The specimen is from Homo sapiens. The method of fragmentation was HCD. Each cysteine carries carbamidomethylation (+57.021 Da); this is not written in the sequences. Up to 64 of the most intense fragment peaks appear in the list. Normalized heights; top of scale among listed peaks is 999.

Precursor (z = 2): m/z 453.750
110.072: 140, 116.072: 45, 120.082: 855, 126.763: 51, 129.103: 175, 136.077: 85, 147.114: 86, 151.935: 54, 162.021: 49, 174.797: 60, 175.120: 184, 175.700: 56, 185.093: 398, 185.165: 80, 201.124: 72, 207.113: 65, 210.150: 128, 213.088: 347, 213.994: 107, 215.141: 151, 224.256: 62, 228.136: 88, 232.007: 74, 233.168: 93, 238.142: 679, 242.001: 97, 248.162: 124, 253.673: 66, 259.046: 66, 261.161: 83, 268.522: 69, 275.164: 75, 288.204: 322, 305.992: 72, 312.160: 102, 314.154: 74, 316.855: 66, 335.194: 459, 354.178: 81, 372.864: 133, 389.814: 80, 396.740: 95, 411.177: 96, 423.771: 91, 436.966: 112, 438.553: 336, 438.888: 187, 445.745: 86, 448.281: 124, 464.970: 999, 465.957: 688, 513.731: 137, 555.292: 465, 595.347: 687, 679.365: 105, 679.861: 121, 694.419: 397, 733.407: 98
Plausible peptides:
1. DPVFLSTK	99%
Theoretical neutral mass: 905.4858 Da; Share of listed intensity explained: 34%; Backbone bonds with an ion: 6 of 7; Source protein: Arrestin domain-containing protein 1 (ARRDC1, Q8N5I2); Position in protein: 330-337; Species: Homo sapiens; Measured neutral mass: 905.485 Da; Stretches of unproven order: D1-P2
Identified fragments: {"120.082": "immonium F", "129.103": "y1-H2O", "147.114": "y1", "185.093": "a2", "213.088": "b2", "248.162": "y2", "312.160": "b3", "335.194": "y3", "448.281": "y4", "595.347": "y5", "694.419": "y6"}